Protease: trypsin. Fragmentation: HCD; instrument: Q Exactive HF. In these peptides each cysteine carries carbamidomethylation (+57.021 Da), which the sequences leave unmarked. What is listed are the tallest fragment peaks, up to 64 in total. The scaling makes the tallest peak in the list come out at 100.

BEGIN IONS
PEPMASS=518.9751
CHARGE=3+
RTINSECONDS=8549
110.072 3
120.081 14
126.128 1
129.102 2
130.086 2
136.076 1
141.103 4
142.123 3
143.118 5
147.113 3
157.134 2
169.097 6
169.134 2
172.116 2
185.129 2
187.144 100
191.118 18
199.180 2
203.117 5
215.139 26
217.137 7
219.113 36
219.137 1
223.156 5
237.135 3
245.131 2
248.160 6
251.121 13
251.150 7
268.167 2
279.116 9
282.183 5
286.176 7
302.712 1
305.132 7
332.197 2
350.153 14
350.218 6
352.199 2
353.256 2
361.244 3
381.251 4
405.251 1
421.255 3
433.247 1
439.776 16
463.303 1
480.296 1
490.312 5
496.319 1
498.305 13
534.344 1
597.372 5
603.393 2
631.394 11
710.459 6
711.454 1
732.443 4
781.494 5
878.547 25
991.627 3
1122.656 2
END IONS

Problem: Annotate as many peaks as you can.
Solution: 110.072 is imm. H, 120.081 is imm. F, 129.102 is y(1)-H2O, 130.086 is y(1)-NH3, 141.103 is int PA-CO, 147.113 is y(1), 157.134 is int LA-CO, 169.097 is int PA, 185.129 is int LA, 187.144 is a(2), 191.118 is int AF-CO, 215.139 is b(2), 217.137 is int ML-CO, 219.113 is int AF, 223.156 is int HI-CO, 237.135 is int VH, 245.131 is int ML, 248.160 is y(2), 251.121 is int FM-CO, 251.150 is int HI, 268.167 is b(3)-H2O, 279.116 is int FM, 282.183 is int LPA, 286.176 is b(3), 332.197 is int LAF, 350.153 is int AFM, 350.218 is int LVH, 352.199 is int HIT, 361.244 is y(3), 381.251 is int PALV, 405.251 is a(4), 421.255 is int ALVH, 433.247 is b(4), 439.776 is y(8)++, 463.303 is int LVHI, 480.296 is y(4)-H2O, 496.319 is y(9)++, 498.305 is y(4), 597.372 is y(5), 631.394 is int PALVHI, 710.459 is y(6), 781.494 is y(7), 878.547 is y(8), 991.627 is y(9)

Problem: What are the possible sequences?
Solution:
- TLAFMLPALVHITK - 99%

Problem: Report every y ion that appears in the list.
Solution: y1, y2, y3, y4, y5, y6, y7, y8 and y9.

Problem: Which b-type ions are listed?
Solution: b2, b3 and b4.

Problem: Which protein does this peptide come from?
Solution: RNA helicase (ddx-17, Q9XUW5, Caenorhabditis elegans), residues 180 to 193.